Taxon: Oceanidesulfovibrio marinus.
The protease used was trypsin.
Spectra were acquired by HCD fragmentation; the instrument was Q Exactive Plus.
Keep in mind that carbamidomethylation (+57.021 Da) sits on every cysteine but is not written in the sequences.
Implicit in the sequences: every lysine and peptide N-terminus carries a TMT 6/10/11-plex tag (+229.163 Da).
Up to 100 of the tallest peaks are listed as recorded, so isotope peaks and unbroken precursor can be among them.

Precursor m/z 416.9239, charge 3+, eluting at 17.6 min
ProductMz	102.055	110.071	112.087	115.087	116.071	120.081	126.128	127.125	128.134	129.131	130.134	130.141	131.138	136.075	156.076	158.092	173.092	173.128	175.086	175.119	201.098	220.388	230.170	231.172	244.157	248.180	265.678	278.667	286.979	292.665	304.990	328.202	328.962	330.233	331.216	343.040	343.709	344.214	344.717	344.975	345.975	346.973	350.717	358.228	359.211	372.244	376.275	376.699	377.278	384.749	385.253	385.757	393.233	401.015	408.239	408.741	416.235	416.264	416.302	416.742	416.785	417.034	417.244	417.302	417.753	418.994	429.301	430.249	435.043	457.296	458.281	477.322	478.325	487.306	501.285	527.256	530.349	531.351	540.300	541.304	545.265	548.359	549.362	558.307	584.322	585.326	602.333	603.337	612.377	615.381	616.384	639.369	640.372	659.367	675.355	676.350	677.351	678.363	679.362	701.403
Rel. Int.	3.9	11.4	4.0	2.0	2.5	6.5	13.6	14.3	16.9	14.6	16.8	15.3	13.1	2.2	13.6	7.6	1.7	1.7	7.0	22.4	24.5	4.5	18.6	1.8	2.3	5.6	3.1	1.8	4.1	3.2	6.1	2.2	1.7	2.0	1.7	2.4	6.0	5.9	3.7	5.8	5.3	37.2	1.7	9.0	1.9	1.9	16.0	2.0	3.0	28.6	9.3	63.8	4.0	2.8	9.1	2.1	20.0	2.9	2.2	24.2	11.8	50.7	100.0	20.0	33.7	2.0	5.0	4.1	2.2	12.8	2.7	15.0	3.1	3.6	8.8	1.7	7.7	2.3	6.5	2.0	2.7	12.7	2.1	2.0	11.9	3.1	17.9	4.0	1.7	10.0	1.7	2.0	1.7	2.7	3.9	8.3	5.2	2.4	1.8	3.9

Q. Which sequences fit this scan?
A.
* EAATVATK [99%]

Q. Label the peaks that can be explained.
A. whole tag = 230.170, b4 = 602.333, reporter = 128.134, reporter = 130.134, y1 = 376.275, reporter = 130.141, y2 = 477.322, reporter = 129.131, reporter = 127.125, reporter = 126.128, reporter = 131.138, y3 = 548.359, b4-H2O = 584.322, b3 = 501.285, y3-H2O = 530.349, b2 = 430.249, b4 isotope = 603.337, b5 = 701.403, immonium E = 102.055, y3-H2O++ = 265.678, y2 isotope = 478.325, b4-H2O isotope = 585.326, y1 isotope = 377.278, y3-H2O isotope = 531.351, y3 isotope = 549.362, b1 = 359.211, whole tag isotope = 231.172, a1 = 331.216

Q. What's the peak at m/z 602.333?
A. m/z 602.333 is identified as b4, representing the first 4 residues (EAAT), charge 1+.

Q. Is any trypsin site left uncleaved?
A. Zero.